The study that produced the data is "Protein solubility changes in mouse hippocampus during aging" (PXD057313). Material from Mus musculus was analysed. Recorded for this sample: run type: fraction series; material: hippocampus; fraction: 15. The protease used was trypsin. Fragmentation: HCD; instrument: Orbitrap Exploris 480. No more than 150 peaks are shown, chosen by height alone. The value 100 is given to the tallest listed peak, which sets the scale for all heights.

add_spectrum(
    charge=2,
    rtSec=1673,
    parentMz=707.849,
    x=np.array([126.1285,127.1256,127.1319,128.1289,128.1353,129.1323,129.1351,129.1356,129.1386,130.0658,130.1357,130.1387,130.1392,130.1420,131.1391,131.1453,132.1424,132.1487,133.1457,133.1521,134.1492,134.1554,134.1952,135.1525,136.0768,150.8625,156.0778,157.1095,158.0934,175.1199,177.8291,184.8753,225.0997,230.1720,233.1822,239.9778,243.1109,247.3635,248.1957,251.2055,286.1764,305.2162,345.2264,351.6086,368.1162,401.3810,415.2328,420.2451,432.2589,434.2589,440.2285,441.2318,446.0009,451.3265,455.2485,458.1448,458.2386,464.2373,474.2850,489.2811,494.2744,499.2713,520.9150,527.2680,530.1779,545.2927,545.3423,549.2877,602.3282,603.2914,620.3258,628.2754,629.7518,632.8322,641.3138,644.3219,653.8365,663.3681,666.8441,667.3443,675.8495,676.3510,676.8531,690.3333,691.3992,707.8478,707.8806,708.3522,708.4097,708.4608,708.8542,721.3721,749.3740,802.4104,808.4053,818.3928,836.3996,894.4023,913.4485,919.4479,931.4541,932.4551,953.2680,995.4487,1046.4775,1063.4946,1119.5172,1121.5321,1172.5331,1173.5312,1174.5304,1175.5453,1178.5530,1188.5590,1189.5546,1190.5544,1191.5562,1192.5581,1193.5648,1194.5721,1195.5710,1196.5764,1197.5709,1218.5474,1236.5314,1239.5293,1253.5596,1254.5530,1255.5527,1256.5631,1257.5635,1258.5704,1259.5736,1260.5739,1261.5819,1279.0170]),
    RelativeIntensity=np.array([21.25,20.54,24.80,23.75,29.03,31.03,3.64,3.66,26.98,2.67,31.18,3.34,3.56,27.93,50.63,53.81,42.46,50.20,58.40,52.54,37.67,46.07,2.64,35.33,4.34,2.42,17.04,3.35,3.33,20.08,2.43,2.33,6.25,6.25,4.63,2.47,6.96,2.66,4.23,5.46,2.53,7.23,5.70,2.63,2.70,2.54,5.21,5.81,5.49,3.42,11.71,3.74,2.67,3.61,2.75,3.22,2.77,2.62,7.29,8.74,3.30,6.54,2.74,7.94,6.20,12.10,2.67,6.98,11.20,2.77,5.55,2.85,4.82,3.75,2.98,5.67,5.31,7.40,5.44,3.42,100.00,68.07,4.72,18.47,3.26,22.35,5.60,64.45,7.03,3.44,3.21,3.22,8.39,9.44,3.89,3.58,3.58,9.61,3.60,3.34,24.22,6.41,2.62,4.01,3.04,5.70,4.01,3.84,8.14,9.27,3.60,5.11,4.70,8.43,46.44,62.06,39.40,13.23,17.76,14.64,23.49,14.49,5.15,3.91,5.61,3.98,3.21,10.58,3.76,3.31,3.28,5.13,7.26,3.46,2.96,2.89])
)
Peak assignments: 675.8495 [precursor-CH4SO++], 676.3510 [precursor-CH4SO++ iso1], 133.1457 [reporter ion], 131.1453 [reporter ion], 133.1521 [reporter ion], 131.1391 [reporter ion], 132.1487 [reporter ion], 134.1554 [reporter ion], 132.1424 [reporter ion], 134.1492 [reporter ion], 135.1525 [reporter ion], 130.1357 [reporter ion], 129.1323 [reporter ion], 128.1353 [reporter ion], 130.1420 [reporter ion], 129.1386 [reporter ion], 127.1319 [reporter ion], 931.4541 [y(9)-CH4SO], 128.1289 [reporter ion], 707.8478 [precursor++], 126.1285 [reporter ion], 127.1256 [reporter ion], 175.1199 [y(1)], 602.3282 [y(6)-CH4SO], 802.4104 [y(8)-CH4SO], 749.3740 [b(4)], 305.2162 [intact tag], 549.2877 [b(2)], 932.4551 [y(9)-CH4SO iso1], 420.2451 [b(1)], 345.2264 [y(3)], 1063.4946 [b(8)-CH4SO], 620.3258 [b(3)], 432.2589 [y(4)], 415.2328 [y(4)-NH3], 676.8531 [precursor-CH4SO++ iso2], 995.4487 [y(9)], 808.4053 [a(5)], 129.1356 [reporter ion], 129.1351 [reporter ion], 818.3928 [b(5)-H2O], 836.3996 [b(5)], 130.1392 [reporter ion], 157.1095 [y(1)-H2O], 130.1387 [reporter ion], 158.0934 [y(1)-NH3], 721.3721 [a(4)]
Best match: [TMTpro]-DEAESM[Oxidation]SGLR (0.90)
Elemental formula: C50[13C]7H96N14[15N]2O23S | Share of listed intensity explained: 60% | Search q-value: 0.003 | From protein: Myosin phosphatase Rho-interacting protein (Mprip, Q5SWZ5) | Protein positions: 1902-1911 | Neutral mass: 1413.683 Da | Residues the ladder does not order: G8-L9